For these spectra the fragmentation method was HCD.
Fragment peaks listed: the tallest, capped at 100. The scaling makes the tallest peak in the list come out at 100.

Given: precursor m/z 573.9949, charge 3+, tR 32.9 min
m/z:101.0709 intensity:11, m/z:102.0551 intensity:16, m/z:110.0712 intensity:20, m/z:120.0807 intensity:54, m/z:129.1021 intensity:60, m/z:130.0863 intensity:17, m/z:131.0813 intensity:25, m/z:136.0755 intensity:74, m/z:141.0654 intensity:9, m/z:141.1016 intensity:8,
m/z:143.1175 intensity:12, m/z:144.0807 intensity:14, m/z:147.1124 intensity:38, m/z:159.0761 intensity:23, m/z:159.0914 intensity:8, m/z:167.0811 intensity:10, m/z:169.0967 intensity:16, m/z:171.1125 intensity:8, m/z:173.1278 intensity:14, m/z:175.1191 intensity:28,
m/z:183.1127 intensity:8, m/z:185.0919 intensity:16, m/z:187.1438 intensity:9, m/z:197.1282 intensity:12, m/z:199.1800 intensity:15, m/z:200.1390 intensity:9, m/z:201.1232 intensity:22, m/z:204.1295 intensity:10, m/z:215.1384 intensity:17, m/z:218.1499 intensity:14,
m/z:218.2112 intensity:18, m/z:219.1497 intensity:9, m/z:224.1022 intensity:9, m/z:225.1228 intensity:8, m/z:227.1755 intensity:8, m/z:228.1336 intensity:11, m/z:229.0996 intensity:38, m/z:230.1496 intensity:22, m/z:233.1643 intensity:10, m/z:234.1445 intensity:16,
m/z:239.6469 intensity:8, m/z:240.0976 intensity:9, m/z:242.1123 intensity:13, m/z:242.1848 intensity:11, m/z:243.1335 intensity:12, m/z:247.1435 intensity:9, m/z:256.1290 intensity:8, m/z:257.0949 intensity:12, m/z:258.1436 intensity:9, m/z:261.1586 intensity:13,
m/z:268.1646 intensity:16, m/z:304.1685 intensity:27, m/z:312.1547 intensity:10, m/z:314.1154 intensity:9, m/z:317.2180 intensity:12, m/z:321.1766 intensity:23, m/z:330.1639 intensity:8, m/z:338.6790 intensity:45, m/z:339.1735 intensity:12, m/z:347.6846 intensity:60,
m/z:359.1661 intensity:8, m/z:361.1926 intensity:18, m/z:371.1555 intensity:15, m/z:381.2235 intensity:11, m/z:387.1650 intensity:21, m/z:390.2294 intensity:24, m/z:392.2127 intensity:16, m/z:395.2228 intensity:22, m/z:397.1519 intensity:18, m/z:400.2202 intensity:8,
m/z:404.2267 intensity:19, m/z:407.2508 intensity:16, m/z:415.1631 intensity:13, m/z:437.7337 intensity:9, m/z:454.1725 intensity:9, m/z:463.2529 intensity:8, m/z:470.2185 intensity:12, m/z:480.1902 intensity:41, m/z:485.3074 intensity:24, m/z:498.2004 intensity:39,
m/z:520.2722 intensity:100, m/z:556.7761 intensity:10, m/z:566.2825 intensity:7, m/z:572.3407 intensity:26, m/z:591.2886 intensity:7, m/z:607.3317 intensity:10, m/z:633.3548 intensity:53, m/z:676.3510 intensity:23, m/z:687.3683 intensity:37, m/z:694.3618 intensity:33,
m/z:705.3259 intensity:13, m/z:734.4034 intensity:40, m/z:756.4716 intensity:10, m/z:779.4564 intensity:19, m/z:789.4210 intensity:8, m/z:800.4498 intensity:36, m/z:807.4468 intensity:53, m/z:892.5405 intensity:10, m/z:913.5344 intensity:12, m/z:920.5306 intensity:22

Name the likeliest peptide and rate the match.
RIHAESLLLDSPAVAK
Chance of being right: 99%

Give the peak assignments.
102.06: E immonium, 110.07: H immonium, 129.10: y(1)-H2O, 130.09: y(1)-NH3, 147.11: y(1), 200.14: y(2)-H2O, 201.12: y(2)-NH3, 204.13: b(3)++, 218.15: y(2), 239.65: b(4)++, 256.13: internal SPA, 268.16: internal PAV, 304.17: b(5)++, 312.15: internal ESL-H2O, 317.22: y(3), 330.16: internal ESL, 338.68: b(6)-H2O++, 339.17: b(6)-NH3++, 347.68: b(6)++, 371.16: internal DSPA, 392.21: y(8)-NH3++, 395.22: b(7)-H2O++, 404.23: b(7)++, 407.25: b(3), 485.31: y(5), 572.34: y(6), 607.33: b(5), 676.35: b(6)-H2O, 687.37: y(7), 694.36: b(6), 779.46: a(7), 800.45: y(8), 807.45: b(7), 892.54: a(8), 913.53: y(9), 920.53: b(8)

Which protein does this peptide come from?
Oxysterol-binding protein-related protein 3 (OSBPL3, Q9H4L5), residues 400 to 415.

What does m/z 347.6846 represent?
The ion b(6)++ gives the peak at m/z 347.6846; it corresponds to the first 6 residues (RIHAES), charge 2+.

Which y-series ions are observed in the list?
y1, y2, y3, y5, y6, y7, y8 and y9.

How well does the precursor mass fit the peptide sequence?
Error -2.9 ppm vs. calculated m/z 573.9966.